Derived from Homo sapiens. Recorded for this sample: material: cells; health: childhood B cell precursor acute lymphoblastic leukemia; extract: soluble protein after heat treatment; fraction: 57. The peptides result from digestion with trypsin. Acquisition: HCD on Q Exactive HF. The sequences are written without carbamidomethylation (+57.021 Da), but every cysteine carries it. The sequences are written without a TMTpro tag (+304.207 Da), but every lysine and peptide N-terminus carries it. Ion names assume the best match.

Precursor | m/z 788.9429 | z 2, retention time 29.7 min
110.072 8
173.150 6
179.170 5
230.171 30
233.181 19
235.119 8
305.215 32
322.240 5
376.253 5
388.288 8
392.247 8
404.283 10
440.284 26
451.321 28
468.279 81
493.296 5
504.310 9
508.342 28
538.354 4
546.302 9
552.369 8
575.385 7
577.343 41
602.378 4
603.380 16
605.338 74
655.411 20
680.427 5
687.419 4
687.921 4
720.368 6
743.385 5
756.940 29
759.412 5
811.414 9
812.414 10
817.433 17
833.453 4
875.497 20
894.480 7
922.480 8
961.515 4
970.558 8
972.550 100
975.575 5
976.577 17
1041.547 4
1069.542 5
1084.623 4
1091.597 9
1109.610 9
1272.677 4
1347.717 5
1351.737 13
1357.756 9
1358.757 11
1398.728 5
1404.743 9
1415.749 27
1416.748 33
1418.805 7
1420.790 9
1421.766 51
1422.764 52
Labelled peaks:
451.32  y1 +K
508.34  y2 +G
655.41  y3 +F
875.50  y5 +GY
972.55  y6 +P
1109.61  y7 +H
468.28  b1 +Y
605.34  b2 +H
759.41  b4 +PG
922.48  b5 +Y
1069.54  b6 +F
440.28  a1
577.34  a2
894.48  a5
1041.55  a6
235.12  int(HP)
110.07  immonium H
305.22  tag ion
First choice: YHPGYFGK
Assignment confidence: 99%
Next best: none close
Modifications: only the fixed ones
Calculated monoisotopic mass: 1575.8695 Da
Matched intensity: 49%
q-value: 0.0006
Protein: Large ribosomal subunit protein uL15 (RPL27A, P46776)
Position in protein: 48-55
Species: Homo sapiens
Neutral mass: 1575.871 Da
Order not shown by the fragments: none